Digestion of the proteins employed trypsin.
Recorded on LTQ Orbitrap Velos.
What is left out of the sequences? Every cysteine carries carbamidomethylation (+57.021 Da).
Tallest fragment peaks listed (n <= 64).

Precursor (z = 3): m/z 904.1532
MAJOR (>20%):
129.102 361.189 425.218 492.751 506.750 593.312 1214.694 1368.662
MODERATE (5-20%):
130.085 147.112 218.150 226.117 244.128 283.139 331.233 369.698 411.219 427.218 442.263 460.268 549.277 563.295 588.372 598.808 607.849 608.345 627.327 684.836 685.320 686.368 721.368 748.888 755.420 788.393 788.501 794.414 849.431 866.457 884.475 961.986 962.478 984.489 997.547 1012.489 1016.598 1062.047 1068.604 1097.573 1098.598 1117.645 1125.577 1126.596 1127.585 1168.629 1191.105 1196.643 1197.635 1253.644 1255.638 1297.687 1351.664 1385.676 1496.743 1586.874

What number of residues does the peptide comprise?
Peptide length = 24 residues.

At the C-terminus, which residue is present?
Lysine [K].

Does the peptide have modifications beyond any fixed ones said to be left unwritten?
Negative.

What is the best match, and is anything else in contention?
{"GRELHQQYLAGDKPTLDSLKELAK": "99%"}

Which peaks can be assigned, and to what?
147.112 y1 | 218.150 y2 | 331.233 y3 | 460.268 y4 | 588.372 y5 | 1016.598 y9 | 1117.645 y10 | 1214.694 y11 | 607.849 y11++ | 593.312 b5 | 721.368 b6 | 361.189 b6++ | 849.431 b7 | 425.218 b7++ | 1012.489 b8 | 506.750 b8++ | 1125.577 b9 | 563.295 b9++ | 598.808 b10++ | 1253.644 b11 | 627.327 b11++ | 1368.662 b12 | 684.836 b12++ | 1496.743 b13 | 748.888 b13++ | 961.986 b17++ | 1062.047 b19++ | 129.102 y1-H2O | 130.085 y1-NH3 | 442.263 y4-H2O | 788.393 b14-H2O++ | 244.128 DK internal | 427.218 PTLD internal | 608.345 y11++ 13C

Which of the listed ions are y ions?
y1, y2, y3, y4, y5, y9, y10 and y11.